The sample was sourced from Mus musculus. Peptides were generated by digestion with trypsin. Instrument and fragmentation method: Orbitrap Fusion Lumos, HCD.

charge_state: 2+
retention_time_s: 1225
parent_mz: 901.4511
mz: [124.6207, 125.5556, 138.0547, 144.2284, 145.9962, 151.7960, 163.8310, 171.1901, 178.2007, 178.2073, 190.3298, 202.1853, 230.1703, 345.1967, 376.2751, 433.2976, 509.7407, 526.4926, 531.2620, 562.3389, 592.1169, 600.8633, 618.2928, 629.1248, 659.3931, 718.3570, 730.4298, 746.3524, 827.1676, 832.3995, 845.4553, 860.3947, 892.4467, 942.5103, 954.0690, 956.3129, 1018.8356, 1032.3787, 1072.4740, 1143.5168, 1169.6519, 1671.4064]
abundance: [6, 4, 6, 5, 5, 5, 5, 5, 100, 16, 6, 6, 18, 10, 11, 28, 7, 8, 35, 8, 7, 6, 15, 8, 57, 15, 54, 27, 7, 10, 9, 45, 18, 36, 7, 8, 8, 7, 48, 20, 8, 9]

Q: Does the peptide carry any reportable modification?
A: Yes. Modification list: a TMT 6/10/11-plex tag on the N-terminus and a TMT 6/10/11-plex tag on K13.

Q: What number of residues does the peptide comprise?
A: Its length is 13 residues.

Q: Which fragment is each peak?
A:
376.2751  y1 +K[TMT6plex]
433.2976  y2 +G
562.3389  y3 +E
659.3931  y4 +P
730.4298  y5 +A
845.4553  y6 +D
942.5103  y7 +P
345.1967  b1 +[TMT6plex]-D
531.2620  b3 +AD
618.2928  b4 +S
746.3524  b5 +Q
860.3947  b6 +N
1072.4740  b8 +PD
1143.5168  b9 +A
718.3570  a5
832.3995  a6
892.4467  precursor-H2O²⁺
230.1703  whole tag

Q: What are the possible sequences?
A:
- [TMT6plex]-DADSQNPDAPEGK[TMT6plex] (prob. 99%)

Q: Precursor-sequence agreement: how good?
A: The m/z should be 901.4521 in theory, so the error is -1.1 ppm.

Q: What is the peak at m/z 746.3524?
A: The identity of the m/z 746.3524 peak is b5: the first 5 residues (DADSQ), charge 1+.

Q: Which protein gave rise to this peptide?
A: Coatomer subunit alpha (Copa, Q8CIE6), residues 399 to 411.

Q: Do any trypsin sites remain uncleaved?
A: None present.